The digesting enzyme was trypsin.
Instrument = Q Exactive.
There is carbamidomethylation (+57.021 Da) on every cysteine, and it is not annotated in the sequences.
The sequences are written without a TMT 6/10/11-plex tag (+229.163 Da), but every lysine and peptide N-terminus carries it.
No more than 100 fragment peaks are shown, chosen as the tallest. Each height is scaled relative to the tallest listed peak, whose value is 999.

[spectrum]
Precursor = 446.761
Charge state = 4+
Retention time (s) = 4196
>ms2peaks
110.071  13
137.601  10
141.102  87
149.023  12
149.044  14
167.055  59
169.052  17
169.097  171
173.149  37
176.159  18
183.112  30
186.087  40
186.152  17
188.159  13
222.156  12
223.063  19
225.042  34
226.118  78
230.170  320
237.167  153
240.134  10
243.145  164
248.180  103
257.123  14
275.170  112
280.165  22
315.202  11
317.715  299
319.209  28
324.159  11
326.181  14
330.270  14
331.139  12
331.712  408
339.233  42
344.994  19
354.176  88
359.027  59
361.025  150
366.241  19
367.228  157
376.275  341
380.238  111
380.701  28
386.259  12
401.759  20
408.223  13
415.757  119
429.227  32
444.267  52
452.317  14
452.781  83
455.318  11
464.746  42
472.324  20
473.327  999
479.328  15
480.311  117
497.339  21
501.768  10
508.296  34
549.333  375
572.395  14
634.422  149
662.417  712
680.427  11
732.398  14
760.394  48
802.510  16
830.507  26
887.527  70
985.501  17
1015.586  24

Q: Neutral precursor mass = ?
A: The m/z less the proton mass (1.00728), all multiplied by 4, is 1783.015 Da.

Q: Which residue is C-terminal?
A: Lysine, written K.

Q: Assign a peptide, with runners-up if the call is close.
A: HLS[Phospho]LPAGQVVPK, 0.99

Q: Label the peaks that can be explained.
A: 110.071 is immonium H; 141.102 is int(PA-28); 169.097 is int(PA); 186.087 is int(GQ); 226.118 is int(PAG); 230.170 is intact tag; 237.167 is y_2^2; 257.123 is int(AGQ); 275.170 is b_3-98^2; 324.159 is b_3^2; 331.712 is b_4-98^2; 339.233 is a_1; 354.176 is int(PAGQ); 367.228 is b_1; 376.275 is y_1; 380.238 is b_5-98^2; 380.701 is b_4^2; 415.757 is b_6-98^2; 429.227 is b_5^2; 444.267 is b_7-98^2; 452.317 is a_2; 455.318 is y_2-18; 464.746 is b_6^2; 473.327 is y_2; 480.311 is b_2; 508.296 is b_8-98^2; 549.333 is b_3-98; 572.395 is y_3; 662.417 is b_4-98; 732.398 is a_4; 760.394 is b_4; 830.507 is b_6-98; 887.527 is b_7-98; 985.501 is b_7; 1015.586 is b_8-98